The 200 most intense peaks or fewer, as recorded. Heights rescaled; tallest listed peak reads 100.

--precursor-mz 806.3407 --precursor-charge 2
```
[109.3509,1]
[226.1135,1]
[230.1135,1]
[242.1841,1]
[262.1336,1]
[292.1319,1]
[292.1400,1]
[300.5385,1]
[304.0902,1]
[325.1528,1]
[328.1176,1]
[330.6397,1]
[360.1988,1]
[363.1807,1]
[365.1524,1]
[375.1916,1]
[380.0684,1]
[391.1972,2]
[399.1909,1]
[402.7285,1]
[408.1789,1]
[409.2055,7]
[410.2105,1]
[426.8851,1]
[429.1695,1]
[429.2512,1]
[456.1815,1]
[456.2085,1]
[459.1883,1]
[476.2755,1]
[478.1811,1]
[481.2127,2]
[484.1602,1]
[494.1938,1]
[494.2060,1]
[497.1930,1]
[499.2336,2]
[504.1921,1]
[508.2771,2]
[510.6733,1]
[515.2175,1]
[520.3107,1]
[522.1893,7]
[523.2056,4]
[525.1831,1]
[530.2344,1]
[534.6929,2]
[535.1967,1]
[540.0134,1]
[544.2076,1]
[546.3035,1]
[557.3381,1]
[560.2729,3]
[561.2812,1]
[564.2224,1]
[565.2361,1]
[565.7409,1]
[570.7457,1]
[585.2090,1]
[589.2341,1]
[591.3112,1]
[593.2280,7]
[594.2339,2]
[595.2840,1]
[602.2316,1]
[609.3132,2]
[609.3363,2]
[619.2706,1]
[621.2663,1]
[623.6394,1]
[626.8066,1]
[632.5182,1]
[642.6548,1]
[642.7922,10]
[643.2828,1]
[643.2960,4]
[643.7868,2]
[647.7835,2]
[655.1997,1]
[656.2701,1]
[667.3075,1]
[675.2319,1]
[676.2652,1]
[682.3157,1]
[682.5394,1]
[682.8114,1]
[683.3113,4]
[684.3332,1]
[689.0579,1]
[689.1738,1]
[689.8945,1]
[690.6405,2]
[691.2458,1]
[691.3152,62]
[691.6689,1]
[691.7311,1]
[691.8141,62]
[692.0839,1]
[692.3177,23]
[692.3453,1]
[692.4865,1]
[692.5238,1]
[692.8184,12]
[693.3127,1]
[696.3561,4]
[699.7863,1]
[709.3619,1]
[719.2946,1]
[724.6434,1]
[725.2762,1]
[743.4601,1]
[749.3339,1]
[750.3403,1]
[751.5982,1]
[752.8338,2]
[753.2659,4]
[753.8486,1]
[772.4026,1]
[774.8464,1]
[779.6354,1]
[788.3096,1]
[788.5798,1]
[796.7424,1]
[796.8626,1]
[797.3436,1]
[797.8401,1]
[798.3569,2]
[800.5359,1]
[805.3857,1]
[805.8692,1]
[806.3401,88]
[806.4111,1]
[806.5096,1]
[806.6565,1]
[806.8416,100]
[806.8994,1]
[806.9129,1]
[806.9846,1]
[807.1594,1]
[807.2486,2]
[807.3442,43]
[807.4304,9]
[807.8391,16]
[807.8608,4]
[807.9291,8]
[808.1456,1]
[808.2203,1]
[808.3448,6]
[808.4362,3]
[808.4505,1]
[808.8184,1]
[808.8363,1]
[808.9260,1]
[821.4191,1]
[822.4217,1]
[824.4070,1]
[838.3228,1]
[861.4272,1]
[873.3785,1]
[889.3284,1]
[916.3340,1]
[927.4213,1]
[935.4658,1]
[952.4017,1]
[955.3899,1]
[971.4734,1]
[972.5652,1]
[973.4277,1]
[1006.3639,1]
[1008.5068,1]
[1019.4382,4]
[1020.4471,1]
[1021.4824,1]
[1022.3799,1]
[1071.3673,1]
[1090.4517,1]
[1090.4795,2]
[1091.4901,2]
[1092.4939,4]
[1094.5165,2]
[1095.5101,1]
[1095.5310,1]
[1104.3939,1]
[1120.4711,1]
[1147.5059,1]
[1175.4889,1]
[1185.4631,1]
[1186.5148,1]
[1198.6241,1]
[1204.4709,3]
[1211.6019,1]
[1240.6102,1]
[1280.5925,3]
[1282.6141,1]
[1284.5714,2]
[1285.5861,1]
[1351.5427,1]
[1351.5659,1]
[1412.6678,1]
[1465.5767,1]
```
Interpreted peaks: 806.34 parent++; 691.81 y11++ isotope; 691.32 y11++; 692.32 y11++ 2nd isotope; 642.79 y10++; 522.19 b4; 593.23 b5; 409.21 y3; 523.21 PH(cam)AC(cam) internal; 1019.44 y8; 643.30 y10++ isotope; 696.36 y6; 753.27 b6; 508.28 y4; 594.23 b5 isotope; 391.20 y3-H2O; 1090.48 y9; 1284.57 y10; 1091.49 y9 isotope; 609.31 y5; 797.84 parent-NH3++; 1185.46 b10-H2O; 682.32 y11-H2O++; 565.24 a5; 797.34 parent-H2O++; 1020.45 y8 isotope; 262.13 y2; 1104.39 b9; 328.12 b3; 602.23 b10++; 682.81 y11-H2O++ isotope; 292.14 PH(cam) internal; 1465.58 b12; 591.31 y5-H2O; 494.19 a4; 410.21 y3 isotope; 916.33 b7
Match: DDPH(cam)AC(cam)YSTVFDK
Reliability: probable
Next best: none
Mods: carbamidomethylation on H4 and carbamidomethylation on C6 | Elemental formula: C69H98N18O25S | Share of listed intensity explained: 46% | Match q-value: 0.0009 | Taxon: Bos taurus | Neutral mass: 1610.667 Da

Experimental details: Organism of origin: Homo sapiens. The sample: strain: FreeStyle 293-F; material: cells; treatment: vehicle (DMSO); time: 10 min. Protein digestion was performed with trypsin.